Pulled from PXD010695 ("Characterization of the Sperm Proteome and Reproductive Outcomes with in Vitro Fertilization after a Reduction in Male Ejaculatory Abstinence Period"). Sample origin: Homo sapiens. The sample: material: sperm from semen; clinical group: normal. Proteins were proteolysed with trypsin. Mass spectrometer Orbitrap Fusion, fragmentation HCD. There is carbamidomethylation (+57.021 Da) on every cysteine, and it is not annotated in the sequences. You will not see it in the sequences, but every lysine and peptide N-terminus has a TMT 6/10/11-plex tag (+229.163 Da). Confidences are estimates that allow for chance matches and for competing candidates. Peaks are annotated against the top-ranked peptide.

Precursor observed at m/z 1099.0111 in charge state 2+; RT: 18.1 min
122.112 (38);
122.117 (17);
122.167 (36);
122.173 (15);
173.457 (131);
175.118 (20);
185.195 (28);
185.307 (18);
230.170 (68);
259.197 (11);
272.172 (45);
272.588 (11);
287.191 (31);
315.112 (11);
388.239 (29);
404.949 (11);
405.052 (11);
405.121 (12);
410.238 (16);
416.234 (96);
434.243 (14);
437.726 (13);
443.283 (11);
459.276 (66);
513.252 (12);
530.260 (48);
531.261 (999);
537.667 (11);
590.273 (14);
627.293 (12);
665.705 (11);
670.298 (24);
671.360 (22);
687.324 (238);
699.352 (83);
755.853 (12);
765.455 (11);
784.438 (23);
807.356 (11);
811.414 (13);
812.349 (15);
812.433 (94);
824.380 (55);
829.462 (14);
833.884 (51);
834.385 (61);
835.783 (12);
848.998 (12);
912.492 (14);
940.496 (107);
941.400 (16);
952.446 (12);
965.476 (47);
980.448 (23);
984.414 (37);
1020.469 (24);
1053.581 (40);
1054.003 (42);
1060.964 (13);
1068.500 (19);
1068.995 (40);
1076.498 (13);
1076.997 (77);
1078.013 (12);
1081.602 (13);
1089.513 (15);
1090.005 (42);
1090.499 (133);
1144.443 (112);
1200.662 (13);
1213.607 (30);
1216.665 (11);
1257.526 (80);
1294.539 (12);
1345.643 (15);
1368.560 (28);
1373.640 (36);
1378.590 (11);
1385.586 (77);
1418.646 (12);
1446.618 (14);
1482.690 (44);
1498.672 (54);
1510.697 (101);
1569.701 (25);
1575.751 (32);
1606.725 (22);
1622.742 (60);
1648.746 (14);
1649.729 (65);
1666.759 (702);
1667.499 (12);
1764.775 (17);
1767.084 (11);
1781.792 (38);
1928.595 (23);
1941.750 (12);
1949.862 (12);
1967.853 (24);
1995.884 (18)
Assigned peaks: 175.118 y1+, 272.172 y2+, 590.273 y5+, 687.324 y6+, 824.380 y7+, 984.414 y8+, 1144.443 y9+, 1257.526 y10+, 1385.586 y11+, 1498.672 y12+, 1569.701 y13+, 1666.759 y14+, 833.884 y14++, 1781.792 y15+, 287.191 b1+, 416.234 b2+, 531.261 b3+, 699.352 b5+, 812.433 b6+, 940.496 b7+, 1053.581 b8+, 1213.607 b9+, 1373.640 b10+, 1510.697 b11+, 755.853 b11++, 670.298 y6-NH3+, 807.356 y7-NH3+, 1368.560 y11-NH3+, 1648.746 y14-H2O+, 1649.729 y14-NH3+, 1764.775 y15-NH3+, 513.252 b3-H2O+, 259.197 a1+, 388.239 a2+, 671.360 a5+, 784.438 a6+, 912.492 a7+, 1345.643 a10+, 1090.005 parent-H2O++, 1090.499 parent-NH3++, 315.112 PGC internal, 410.238 PALQ internal, 230.170 tag ion, 834.385 y14++ 13C
Top candidate: GEDPALQICCHPGCTPR, probability 99%
Formula: C87[13C]4H146N27[15N]O29S3
Calculated monoisotopic mass: 2196.0077 Da
Precursor error: -0.0 ppm
Matched intensity: 74%
Bond coverage: 14 of 16
Residues the ladder does not order: G13-T15